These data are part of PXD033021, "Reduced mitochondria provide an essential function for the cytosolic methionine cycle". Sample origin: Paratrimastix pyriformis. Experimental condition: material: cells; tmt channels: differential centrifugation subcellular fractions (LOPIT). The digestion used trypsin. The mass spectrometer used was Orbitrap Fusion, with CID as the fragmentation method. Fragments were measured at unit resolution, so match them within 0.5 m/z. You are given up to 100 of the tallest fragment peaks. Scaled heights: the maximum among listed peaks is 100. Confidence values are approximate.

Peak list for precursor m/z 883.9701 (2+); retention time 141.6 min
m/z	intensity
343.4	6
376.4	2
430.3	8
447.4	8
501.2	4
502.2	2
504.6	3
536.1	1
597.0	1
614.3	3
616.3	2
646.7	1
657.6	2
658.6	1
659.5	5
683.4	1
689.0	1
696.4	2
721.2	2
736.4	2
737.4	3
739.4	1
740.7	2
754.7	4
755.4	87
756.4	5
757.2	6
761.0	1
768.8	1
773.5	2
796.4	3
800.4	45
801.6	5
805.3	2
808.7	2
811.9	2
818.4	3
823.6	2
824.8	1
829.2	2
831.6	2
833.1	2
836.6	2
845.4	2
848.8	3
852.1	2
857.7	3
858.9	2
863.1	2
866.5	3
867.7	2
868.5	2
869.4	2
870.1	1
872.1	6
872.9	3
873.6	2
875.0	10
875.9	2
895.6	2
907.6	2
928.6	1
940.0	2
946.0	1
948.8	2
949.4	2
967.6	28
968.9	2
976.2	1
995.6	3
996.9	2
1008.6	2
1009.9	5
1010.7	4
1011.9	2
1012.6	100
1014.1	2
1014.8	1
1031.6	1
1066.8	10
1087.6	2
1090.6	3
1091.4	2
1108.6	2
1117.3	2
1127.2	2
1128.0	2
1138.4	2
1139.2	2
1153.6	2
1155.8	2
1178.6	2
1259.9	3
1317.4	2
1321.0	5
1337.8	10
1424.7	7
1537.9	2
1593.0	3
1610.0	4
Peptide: (+229.16)-LSPLDPDWYYIR
Probability: 0.99
Formula: C82[13C]4H124N17[15N]O22
Monoisotopic mass: 1765.9242 Da
Matched intensity: 61%
Bonds covered: 6 of 11
Organism: Paratrimastix pyriformis
Precursor neutral mass: 1765.926 Da
Termini: one end was not made by the enzyme
Stretches of unproven order: P3-D5, P6-D7, Y9-I11
What each peak is: 343.4 -> b1, 430.3 -> b2, 614.3 -> y4, 737.4 -> b5-H2O, 755.4 -> b5, 756.4 -> b5+i, 800.4 -> y5, 801.6 -> y5+i, 875.0 -> precursor-H2O^2, 967.6 -> b7, 995.6 -> y7-NH3, 1012.6 -> y7, 1337.8 -> y10, 1424.7 -> y11, 1593.0 -> b11